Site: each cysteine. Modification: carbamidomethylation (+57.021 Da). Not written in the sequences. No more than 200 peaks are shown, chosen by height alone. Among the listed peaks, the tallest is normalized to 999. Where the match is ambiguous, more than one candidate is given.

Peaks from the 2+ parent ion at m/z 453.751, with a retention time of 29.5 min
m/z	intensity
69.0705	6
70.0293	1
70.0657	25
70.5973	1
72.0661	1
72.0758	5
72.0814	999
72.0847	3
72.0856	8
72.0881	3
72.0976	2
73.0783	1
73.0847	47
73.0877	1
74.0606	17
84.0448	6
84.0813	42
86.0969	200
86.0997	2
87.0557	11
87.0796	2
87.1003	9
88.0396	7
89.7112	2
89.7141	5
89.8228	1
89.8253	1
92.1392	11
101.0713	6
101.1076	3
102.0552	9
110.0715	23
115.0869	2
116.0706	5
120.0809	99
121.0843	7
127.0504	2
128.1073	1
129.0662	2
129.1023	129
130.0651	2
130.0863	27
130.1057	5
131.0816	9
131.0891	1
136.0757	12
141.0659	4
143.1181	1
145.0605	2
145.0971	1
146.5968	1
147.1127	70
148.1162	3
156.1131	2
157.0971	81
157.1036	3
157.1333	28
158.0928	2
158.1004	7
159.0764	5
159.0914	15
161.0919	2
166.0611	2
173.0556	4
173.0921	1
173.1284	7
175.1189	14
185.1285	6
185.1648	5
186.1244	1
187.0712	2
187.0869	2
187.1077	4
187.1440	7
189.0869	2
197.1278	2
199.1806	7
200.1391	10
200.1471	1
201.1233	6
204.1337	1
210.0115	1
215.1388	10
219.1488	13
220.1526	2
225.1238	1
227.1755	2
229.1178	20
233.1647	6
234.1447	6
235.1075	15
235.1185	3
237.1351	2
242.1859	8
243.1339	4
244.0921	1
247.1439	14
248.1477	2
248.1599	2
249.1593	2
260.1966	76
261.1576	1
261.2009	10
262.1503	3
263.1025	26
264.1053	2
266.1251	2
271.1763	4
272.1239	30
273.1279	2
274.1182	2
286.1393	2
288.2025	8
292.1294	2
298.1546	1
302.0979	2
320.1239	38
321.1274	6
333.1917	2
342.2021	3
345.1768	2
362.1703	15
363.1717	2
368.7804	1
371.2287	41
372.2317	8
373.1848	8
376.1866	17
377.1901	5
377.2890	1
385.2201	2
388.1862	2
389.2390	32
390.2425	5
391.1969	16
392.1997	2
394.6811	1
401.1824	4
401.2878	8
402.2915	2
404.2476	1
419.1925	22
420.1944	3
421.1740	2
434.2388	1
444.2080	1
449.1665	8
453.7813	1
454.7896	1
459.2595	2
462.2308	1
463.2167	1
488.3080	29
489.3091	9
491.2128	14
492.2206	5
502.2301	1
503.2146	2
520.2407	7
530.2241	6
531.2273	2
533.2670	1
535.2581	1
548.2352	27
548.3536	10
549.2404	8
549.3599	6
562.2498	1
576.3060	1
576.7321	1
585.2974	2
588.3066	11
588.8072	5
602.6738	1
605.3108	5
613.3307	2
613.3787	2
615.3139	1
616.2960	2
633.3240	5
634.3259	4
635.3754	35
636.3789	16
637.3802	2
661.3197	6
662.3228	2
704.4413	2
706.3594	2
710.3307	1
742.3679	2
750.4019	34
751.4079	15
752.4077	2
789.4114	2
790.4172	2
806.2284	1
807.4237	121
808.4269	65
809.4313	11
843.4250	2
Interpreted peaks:
147.1127  y1 +K
260.1966  y2 +L
389.2390  y3 +E
488.3080  y4 +V
635.3754  y5 +F
750.4019  y6 +D
807.4237  y7 +G
157.0971  b2 +VG
272.1239  b3 +D
419.1925  b4 +F
130.0863  y1-17
242.1859  y2-18
371.2287  y3-18
789.4114  y7-18
401.1824  b4-18
129.1023  a2
391.1969  a4
145.0605  internal GD-28
173.0556  internal GD
201.1233  internal VE-28
215.1388  internal EL-28
219.1488  internal FV-28
225.1238  internal EL-18
229.1178  internal VE
235.1075  internal DF-28
243.1339  internal EL
247.1439  internal FV
263.1025  internal DF
320.1239  internal GDF
342.2021  internal VEL
362.1703  internal DFV
376.1866  internal FVE
491.2128  internal DFVE
72.0814  Imm-V
84.0448  Imm-E-18
84.0813  Imm-K-17
86.0969  Imm-L/I
88.0396  Imm-D
101.1076  Imm-K
102.0552  Imm-E
120.0809  Imm-F
121.0843  Imm-F 13C
130.1057  a2 13C
131.0891  y1-17 13C
148.1162  y1 13C
220.1526  internal FV-28 13C
248.1477  internal FV 13C
261.2009  y2 13C
264.1053  internal DF 13C
273.1279  b3 13C
321.1274  internal GDF 13C
363.1717  internal DFV 13C
372.2317  y3-18 13C
377.1901  internal FVE 13C
390.2425  y3 13C
392.1997  a4 13C
420.1944  b4 13C
489.3091  y4 13C
492.2206  internal DFVE 13C
636.3789  y5 13C
637.3802  y5 13C2
751.4079  y6 13C
752.4077  y6 13C2
790.4172  y7-18 13C
808.4269  y7 13C
809.4313  y7 13C2
Peptide call: VGDFVELK
Confidence: firm
Modifications: none
Formula: C42H67N9O13
Calculated monoisotopic mass: 905.4858 Da
Matched intensity: 80%
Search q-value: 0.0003
Species: Tepidanaerobacter acetatoxydans
Precursor neutral mass: 905.487 Da
Residues whose order the peaks leave open: none

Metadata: Recorded for this sample: organism: SEM1b microbial consortium (Ruminiclostridium thermocellum, Coprothermobacter proteolyticus, Methanothermobacter thermautotrophicus and others); material: cells from culture; medium: spruce cellulose medium; time: 23 h. Peptides were produced with trypsin as the protease. Instrument: Q Exactive; fragmentation: HCD.